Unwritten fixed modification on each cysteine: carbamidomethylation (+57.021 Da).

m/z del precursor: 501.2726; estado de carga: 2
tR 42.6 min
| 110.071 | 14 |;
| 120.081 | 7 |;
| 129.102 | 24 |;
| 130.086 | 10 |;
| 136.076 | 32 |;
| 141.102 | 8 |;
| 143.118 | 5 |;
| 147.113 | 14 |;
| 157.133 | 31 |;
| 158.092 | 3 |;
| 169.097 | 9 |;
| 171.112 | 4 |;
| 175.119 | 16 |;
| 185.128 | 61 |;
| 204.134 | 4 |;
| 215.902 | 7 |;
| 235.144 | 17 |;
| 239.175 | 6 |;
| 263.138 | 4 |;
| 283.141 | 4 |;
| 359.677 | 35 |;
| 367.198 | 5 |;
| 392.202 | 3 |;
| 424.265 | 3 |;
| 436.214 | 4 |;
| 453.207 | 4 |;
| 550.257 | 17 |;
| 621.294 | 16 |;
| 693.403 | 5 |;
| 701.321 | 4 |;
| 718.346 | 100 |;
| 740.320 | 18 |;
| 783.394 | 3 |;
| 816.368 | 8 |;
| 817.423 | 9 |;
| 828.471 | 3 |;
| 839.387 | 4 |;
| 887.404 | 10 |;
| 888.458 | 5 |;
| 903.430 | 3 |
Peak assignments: 175.119: y1 +R, 436.214: y4 +SSS, 550.257: y5 +N, 621.294: y6 +A, 718.346: y7 +P, 359.677: y7 2+, 817.423: y8 +V, 888.458: y9 +A, 185.128: b2 +IA, 158.092: y1-NH3, 701.321: y7-NH3, 157.133: a2, 141.102: internal PA-CO, 143.118: internal AV-CO, 169.097: internal PA, 171.112: internal AV, 283.141: internal PAN
Possible peptides:
  IAVPANSSSR (prob. 99%)
Error: +0.5 ppm | Cleavages seen: 7 of 9 | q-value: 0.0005 | Stretches of unproven order: none

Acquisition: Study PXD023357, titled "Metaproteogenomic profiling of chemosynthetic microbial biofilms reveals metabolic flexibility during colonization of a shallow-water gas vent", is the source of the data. The protease used was trypsin.